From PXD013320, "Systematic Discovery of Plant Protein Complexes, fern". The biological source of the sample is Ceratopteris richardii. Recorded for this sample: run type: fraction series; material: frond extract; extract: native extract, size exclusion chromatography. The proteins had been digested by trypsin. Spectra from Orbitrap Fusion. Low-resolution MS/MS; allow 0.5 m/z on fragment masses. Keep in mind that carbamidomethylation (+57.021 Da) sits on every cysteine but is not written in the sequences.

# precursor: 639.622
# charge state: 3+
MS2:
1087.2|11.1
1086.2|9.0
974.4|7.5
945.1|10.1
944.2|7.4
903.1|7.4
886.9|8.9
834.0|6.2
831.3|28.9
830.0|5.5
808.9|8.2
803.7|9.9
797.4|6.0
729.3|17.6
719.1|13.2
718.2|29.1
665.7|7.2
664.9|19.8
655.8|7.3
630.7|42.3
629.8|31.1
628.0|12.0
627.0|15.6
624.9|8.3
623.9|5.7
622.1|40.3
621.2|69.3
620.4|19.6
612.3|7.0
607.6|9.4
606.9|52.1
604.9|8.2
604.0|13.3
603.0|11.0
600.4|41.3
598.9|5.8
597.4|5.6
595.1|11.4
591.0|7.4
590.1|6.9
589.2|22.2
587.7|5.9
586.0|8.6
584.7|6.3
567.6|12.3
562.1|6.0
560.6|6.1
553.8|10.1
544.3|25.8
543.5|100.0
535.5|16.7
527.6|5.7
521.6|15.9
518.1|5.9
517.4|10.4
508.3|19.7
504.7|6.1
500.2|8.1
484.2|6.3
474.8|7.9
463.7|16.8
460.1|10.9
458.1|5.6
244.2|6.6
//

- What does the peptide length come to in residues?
  The peptide has 17 residues.

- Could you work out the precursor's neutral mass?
  Multiplying (m/z − 1.00728) by 3 gives a neutral mass of 1915.844 Da.

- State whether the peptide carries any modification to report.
  Yes, the peptide has oxidation on M8.

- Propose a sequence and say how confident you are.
  HLSDQESM(+15.99)AAIEEPSEK - 0.99

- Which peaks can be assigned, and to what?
  y4	460.1
y5	589.2
y6	718.2
y7	831.3
y10^2+	560.6
y11^2+	604.0
y15^2+	834.0
b7	797.4
b8	944.2
b9^2+	508.3
b10	1086.2
b10^2+	543.5
b11^2+	600.4
b12^2+	664.9
b13^2+	729.3
b8-H2O^2+	463.7
b12-H2O^2+	655.8
y5 isotope	590.1
y6 isotope	719.1

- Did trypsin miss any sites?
  No missed sites.

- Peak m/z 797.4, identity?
  The peak at m/z 797.4 comes from b7, that is, the first 7 residues (HLSDQES), charge 1+.

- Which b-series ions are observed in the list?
  b7, b8, b9, b10, b11, b12 and b13.

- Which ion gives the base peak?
  The signal at m/z 543.5 is annotated b10^2+: the first 10 residues (HLSDQESMAA), charge 2+.